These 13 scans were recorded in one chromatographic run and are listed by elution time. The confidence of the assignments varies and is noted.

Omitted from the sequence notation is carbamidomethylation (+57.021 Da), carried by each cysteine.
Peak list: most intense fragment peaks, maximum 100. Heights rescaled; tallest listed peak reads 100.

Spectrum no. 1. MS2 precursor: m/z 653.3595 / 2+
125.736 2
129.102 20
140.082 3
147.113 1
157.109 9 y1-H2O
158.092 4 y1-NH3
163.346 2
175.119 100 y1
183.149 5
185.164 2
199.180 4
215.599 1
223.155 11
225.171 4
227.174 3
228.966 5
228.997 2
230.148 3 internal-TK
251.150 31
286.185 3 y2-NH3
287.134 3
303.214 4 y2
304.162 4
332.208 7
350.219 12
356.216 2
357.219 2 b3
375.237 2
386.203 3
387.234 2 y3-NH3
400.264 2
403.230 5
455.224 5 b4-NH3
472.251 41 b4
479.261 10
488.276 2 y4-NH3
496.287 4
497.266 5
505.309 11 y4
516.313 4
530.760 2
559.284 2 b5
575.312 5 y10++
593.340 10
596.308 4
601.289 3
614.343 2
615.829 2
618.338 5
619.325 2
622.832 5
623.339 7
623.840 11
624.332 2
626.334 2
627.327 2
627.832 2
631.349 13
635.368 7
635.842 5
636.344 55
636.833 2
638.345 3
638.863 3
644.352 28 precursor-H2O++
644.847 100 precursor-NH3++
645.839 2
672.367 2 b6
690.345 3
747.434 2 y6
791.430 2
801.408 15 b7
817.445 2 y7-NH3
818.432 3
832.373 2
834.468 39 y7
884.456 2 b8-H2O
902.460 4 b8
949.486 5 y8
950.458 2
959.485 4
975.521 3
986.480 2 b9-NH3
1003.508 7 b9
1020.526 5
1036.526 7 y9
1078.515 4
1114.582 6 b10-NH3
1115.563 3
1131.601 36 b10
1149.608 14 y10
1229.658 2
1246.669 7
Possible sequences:
- RLSDSLETTKR [near certain, 99%]
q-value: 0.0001; Residues the ladder does not order: none
Probably mixed in: ILEMKEEERK (2+, m/z 652.85): 147.113 is y1; 227.174 is b2; 356.216 is b3; 690.345 is y5; 818.432 is y6; 1078.515 is y8

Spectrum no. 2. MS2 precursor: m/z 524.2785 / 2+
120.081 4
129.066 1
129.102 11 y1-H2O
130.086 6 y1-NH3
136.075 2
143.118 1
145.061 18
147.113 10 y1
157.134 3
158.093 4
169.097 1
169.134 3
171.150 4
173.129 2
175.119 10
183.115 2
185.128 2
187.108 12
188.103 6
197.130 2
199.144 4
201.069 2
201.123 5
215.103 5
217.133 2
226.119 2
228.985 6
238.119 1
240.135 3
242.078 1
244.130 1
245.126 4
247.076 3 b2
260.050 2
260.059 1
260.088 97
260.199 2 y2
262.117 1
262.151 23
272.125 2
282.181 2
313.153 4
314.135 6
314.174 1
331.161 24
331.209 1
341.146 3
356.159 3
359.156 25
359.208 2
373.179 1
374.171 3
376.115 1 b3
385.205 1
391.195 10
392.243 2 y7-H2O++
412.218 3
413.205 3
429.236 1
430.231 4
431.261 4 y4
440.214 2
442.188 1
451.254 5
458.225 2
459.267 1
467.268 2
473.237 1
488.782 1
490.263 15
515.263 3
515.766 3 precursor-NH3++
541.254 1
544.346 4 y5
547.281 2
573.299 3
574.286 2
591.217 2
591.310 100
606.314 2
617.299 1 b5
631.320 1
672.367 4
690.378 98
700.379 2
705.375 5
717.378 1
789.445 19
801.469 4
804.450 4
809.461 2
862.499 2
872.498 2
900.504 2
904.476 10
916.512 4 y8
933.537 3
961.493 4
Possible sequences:
- MDEKIGNLK [very likely, 90%]
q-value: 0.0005; Residues the ladder does not order: G6-N7

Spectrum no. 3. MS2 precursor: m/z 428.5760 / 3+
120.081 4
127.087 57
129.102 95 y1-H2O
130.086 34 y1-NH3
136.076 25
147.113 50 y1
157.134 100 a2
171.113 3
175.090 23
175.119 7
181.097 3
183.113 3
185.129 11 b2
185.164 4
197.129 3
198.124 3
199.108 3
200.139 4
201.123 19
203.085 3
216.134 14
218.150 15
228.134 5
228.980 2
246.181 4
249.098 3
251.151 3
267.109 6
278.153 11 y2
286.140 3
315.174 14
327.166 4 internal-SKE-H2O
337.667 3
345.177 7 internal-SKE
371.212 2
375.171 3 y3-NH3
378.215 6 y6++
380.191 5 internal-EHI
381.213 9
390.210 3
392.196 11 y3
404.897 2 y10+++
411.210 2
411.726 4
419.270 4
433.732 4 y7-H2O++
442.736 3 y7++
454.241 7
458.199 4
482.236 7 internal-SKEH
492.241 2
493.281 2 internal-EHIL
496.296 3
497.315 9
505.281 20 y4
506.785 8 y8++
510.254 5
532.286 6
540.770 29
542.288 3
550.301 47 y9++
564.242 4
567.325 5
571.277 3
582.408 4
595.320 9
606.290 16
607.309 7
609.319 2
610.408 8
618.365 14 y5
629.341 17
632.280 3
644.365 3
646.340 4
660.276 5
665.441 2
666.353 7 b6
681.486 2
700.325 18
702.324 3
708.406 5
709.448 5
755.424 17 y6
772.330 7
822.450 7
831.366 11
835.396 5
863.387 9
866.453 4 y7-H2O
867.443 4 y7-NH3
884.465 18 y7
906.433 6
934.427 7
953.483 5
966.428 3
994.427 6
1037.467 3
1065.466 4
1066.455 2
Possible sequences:
- AISKEHILNMK [near certain, 99%]
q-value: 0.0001; Residues the ladder does not order: none

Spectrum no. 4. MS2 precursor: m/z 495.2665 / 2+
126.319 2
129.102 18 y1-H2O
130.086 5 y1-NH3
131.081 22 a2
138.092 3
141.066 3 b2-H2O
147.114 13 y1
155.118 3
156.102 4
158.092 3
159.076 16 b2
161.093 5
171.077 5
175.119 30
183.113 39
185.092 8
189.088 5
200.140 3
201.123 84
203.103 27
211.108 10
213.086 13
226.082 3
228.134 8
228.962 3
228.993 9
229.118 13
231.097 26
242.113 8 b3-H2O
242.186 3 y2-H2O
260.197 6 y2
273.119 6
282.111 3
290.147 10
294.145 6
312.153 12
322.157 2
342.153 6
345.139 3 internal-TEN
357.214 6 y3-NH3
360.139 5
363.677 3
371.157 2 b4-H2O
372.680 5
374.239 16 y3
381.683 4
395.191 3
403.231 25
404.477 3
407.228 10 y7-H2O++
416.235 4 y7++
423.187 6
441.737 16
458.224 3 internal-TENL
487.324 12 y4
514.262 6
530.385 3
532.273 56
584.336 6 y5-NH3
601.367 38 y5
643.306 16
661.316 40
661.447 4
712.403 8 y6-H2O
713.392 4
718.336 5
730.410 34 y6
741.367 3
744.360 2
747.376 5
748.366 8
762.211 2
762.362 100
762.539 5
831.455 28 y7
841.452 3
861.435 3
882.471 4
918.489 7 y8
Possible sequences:
- ASTENLNLK [near certain, 99%]
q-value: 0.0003; Residues the ladder does not order: none

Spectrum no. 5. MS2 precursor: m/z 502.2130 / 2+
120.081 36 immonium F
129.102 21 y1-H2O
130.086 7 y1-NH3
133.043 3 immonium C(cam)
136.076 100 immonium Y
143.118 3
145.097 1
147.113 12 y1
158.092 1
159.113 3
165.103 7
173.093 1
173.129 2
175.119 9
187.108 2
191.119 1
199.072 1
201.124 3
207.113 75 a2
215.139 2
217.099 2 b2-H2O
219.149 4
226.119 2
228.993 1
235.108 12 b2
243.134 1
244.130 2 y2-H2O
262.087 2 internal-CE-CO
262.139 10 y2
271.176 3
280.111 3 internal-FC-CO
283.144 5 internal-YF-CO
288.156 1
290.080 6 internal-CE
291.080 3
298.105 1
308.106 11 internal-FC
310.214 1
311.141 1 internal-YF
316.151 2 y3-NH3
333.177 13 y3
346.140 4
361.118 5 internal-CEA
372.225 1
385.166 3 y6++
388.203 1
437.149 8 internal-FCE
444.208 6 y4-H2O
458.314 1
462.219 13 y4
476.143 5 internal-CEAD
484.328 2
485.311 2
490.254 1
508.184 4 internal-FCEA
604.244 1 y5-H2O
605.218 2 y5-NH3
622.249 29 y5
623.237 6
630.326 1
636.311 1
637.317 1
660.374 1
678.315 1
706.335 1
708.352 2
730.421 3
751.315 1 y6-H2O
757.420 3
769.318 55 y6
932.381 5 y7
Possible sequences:
- AYFCEADK [near certain, 99%]
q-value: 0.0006; Residues the ladder does not order: none

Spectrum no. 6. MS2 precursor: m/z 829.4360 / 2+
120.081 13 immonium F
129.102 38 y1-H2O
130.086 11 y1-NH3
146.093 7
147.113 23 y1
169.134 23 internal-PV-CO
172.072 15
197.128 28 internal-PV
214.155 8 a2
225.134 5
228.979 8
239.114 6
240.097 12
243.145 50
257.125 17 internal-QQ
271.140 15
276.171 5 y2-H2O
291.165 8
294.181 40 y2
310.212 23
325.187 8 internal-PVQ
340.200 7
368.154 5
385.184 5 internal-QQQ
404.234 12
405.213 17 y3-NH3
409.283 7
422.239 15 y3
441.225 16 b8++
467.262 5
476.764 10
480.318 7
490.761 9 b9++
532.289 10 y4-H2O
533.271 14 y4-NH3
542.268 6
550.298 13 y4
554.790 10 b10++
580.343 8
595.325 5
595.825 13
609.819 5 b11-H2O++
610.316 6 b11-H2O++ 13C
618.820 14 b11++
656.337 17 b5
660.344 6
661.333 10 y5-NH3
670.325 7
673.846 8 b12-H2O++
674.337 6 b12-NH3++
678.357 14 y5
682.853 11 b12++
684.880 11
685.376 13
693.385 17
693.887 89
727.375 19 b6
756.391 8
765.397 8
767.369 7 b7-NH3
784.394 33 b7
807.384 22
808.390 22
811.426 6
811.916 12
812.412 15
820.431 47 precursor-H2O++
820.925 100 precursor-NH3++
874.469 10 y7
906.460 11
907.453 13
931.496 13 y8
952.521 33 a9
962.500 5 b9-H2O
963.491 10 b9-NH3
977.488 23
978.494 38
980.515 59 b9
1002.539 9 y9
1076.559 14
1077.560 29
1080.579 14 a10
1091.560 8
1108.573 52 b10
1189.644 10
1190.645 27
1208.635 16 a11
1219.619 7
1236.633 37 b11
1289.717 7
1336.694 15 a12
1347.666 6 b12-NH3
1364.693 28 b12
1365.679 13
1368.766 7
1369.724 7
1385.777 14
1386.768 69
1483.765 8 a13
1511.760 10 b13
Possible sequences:
- QLREEAGPVQQQFK [near certain, 99%]
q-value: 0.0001; Residues the ladder does not order: Q1-E5
Probably mixed in: GGGVPVLVAVHQNHSGK (2+, m/z 828.45): 172.072 is b3; 271.140 is b4; 291.165 is y3; 467.262 is b6; 542.268 is y5; 580.343 is b7; 670.325 is y6; 807.384 is y7; 906.460 is y8; 977.488 is y9; 1076.559 is y10; 1189.644 is y11

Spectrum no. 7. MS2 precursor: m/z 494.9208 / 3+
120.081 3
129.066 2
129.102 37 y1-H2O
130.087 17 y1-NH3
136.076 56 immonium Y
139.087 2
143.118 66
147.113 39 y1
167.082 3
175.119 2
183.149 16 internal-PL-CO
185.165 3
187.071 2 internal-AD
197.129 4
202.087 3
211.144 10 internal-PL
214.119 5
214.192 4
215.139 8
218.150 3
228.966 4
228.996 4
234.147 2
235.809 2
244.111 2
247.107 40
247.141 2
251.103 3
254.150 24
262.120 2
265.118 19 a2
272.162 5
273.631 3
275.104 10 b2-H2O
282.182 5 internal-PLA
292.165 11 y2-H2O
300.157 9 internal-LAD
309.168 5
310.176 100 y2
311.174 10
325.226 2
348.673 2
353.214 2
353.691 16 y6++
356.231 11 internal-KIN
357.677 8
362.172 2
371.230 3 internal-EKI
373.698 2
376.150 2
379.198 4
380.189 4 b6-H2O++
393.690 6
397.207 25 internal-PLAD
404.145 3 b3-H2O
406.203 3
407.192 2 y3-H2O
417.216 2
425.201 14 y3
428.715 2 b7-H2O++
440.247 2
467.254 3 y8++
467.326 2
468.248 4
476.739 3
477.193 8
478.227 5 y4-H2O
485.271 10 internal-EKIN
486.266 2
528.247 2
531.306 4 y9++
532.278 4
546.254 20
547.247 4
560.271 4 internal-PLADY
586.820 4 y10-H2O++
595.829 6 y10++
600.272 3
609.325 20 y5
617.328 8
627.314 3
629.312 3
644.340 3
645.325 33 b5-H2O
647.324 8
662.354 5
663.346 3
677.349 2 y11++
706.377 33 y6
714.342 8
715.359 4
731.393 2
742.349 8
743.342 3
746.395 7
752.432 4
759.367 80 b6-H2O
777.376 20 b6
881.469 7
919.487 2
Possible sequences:
- EYEKINPLADYK [near certain, 99%]
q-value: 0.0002; Residues the ladder does not order: I5-N6, L8-A9

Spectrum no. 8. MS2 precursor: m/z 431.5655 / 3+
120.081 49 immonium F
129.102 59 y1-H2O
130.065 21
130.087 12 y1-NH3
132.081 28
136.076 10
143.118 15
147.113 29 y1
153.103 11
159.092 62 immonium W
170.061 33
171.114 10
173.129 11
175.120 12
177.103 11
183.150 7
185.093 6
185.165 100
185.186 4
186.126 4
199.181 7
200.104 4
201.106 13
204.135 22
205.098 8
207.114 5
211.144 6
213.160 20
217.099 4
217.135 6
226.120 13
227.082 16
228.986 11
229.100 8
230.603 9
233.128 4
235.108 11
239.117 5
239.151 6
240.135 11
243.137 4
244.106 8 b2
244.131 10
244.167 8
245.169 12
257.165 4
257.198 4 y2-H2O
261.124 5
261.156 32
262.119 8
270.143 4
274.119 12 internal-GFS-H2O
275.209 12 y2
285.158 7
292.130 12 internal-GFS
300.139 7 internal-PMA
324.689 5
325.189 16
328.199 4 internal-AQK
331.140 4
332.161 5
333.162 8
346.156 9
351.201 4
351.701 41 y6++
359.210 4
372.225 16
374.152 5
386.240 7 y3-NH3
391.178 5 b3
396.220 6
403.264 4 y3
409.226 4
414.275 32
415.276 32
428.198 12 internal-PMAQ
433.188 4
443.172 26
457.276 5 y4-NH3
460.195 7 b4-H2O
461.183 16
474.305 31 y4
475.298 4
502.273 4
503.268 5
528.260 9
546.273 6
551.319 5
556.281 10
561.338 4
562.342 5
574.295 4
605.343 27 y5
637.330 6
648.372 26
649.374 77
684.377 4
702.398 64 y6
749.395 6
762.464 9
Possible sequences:
- WGFSIPMAQKK [toss-up, 50%]
- WGFSLPMAQKK [toss-up, 50%]

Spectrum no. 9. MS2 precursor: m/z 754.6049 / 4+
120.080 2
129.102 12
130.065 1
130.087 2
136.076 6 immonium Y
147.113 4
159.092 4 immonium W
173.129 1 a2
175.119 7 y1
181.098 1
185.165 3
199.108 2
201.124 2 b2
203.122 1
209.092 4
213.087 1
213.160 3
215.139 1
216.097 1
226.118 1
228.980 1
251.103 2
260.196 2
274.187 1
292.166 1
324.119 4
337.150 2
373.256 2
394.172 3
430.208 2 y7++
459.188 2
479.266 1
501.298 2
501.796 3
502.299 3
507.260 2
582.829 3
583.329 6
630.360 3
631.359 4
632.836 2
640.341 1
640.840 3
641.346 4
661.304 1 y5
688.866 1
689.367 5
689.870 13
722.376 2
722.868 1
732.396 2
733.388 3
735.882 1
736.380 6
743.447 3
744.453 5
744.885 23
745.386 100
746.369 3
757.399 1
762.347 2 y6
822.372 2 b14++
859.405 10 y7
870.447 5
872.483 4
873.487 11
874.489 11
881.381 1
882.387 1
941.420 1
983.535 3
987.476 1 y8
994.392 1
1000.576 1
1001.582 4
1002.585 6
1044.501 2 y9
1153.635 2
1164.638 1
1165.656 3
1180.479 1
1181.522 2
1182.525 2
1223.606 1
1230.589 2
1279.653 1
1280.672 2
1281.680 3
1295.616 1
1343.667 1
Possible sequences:
- SLHENEANKWYGVDLNTGQPTDNWAR [very likely, 90%]
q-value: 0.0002; Residues the ladder does not order: S1-L2, H3-D14, L15-T17, D22-A25

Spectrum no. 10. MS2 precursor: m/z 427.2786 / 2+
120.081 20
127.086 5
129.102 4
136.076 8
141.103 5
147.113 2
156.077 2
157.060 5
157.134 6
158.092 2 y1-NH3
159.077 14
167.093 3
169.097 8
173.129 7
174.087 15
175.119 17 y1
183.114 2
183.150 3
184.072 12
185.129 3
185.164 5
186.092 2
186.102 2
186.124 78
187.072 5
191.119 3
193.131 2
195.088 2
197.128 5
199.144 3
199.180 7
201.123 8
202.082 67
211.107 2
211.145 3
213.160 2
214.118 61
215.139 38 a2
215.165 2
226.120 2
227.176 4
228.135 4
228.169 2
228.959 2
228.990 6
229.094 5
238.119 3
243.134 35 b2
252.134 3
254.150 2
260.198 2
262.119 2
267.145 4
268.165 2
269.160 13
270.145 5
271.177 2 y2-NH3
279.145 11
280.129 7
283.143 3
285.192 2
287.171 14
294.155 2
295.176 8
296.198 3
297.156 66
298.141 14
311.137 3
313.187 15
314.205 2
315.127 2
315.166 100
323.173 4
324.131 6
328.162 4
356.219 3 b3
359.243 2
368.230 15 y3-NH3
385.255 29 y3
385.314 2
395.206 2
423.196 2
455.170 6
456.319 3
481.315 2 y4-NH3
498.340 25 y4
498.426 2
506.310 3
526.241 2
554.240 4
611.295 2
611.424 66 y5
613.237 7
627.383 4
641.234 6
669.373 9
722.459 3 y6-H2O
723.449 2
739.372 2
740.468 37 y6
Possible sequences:
- IEIIPLR [near certain, 99%]
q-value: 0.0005; Residues the ladder does not order: P5-L6

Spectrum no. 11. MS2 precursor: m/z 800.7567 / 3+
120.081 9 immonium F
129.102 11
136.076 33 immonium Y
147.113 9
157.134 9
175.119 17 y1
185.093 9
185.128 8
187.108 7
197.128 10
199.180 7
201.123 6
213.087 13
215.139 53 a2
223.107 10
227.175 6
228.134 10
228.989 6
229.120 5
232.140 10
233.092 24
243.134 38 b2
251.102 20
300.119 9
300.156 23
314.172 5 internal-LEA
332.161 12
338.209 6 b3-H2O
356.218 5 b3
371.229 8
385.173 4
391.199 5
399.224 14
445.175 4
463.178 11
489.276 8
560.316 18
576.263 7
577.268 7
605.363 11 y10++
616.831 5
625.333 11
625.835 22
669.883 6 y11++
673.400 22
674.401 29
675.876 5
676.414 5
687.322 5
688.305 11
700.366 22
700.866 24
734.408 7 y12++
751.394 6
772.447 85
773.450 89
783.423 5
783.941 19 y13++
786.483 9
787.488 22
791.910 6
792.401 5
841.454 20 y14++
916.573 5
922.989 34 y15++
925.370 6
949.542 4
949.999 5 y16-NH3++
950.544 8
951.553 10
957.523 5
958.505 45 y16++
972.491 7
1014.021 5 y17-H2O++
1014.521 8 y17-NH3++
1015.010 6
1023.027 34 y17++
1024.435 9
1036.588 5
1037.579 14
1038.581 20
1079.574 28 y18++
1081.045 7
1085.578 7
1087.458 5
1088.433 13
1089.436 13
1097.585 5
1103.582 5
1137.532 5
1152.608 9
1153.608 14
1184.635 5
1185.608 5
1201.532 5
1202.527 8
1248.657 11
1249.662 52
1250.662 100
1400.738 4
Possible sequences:
- EILEAYDVEEHRPVLIFTAR [near certain, 99%]
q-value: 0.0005; Residues the ladder does not order: E1-I2, H11-A19
Probably mixed in: YSVPDSYIIASGGIR (2+, m/z 799.41): 251.102 is b2; 489.276 is y5; 560.316 is y6; 673.400 is y7; 786.483 is y8; 949.542 is y9; 1248.657 is y12

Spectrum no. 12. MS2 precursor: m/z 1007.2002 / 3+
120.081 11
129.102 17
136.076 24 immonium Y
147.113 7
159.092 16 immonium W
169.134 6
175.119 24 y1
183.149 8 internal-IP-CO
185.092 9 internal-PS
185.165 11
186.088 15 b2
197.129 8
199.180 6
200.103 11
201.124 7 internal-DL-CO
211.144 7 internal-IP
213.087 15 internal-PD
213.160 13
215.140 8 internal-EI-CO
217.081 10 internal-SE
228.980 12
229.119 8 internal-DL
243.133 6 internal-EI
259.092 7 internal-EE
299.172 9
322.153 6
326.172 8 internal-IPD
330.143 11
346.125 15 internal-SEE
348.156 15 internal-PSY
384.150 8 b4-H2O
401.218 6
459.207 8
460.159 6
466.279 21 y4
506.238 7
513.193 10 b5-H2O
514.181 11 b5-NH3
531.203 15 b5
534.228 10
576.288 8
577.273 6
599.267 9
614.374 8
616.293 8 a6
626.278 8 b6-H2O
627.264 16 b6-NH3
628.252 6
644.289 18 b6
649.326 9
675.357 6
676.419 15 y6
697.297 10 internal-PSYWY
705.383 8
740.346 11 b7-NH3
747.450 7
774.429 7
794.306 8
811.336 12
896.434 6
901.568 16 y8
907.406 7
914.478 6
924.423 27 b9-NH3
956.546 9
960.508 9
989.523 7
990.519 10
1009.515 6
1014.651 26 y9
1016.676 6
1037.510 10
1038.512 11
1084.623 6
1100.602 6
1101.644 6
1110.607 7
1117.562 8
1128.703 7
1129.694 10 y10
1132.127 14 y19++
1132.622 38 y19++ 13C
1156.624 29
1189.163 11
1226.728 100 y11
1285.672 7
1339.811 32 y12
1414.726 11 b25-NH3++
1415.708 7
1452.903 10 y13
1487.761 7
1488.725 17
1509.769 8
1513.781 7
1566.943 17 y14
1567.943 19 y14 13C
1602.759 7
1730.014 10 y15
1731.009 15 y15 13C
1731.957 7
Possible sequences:
- ANSEEIIPSYWYNIIPDLPKPLPPPR [near certain, 99%]
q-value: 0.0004; Residues the ladder does not order: A1-N2, S3-E5, P8-W11, P19-K20, P21-L22

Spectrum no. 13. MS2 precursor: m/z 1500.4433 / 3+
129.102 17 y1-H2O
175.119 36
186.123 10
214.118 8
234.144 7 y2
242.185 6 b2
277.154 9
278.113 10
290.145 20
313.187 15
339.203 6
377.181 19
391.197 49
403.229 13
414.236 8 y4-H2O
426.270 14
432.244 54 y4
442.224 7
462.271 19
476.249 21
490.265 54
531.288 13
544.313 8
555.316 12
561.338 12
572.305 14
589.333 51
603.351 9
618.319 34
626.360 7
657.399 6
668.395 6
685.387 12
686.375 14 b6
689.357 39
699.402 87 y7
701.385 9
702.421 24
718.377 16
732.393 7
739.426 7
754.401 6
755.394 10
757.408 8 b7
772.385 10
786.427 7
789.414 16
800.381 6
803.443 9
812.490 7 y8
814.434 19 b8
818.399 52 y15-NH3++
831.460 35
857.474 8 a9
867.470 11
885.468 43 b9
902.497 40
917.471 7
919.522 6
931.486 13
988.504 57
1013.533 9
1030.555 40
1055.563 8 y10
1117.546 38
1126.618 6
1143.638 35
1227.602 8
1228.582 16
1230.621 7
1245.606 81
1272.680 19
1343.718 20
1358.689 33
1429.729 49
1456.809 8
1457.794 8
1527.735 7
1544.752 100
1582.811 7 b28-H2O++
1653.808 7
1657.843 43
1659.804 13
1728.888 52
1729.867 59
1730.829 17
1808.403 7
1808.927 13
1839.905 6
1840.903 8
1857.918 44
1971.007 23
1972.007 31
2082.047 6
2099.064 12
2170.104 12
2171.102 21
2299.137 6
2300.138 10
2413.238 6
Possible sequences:
- LKESIDAGAPQLIVEDLWDLLQYHVATYFDNEIPGLPTSK [very likely, 90%]
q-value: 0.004; Residues the ladder does not order: L1-K2, E3-D6, P10-D30, N31-E32, P34-L36, P37-T38, S39-K40

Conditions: Sample conditions: organism: Metallosphaera javensis; material: whole cells; treatment: none (host monoculture). Proteolysis: trypsin. Spectra from Orbitrap Exploris 480, fragmentation method HCD.